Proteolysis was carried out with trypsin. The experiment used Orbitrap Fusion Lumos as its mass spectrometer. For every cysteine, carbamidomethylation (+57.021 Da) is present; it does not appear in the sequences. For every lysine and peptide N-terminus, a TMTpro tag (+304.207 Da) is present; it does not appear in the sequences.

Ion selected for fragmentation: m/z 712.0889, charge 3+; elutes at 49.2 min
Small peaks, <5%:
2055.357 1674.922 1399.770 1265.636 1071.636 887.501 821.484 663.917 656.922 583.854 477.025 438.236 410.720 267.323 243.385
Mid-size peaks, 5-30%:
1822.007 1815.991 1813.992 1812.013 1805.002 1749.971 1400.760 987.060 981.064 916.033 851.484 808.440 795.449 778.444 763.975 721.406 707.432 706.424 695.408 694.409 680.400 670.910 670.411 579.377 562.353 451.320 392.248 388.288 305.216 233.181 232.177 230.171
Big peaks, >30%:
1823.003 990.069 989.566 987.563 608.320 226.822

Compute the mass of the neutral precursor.
Multiplying (m/z − 1.00728) by 3 gives a neutral mass of 2133.245 Da.

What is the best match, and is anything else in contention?
STDISVKTDQK, 0.99

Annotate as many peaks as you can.
305.22: whole tag; 392.25: b1; 451.32: y1; 562.35: y2-NH3; 579.38: y2; 608.32: b3; 663.92: y6²⁺; 670.41: b7²⁺; 694.41: y3; 706.42: parent-NH3³⁺; 707.43: y7²⁺; 721.41: b4; 763.98: y8²⁺; 778.44: b9²⁺; 795.45: y4; 808.44: b5; 821.48: y9²⁺

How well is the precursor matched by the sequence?
Calculated m/z 712.0894 implies an error of -0.7 ppm.

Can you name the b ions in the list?
b1, b3, b4, b5, b7 and b9.

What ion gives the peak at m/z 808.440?
The signal at m/z 808.440 corresponds to b5, namely the first 5 residues (STDIS), charge 1+.

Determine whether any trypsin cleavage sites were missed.
Cleavage did not occur after K7; the total is 1.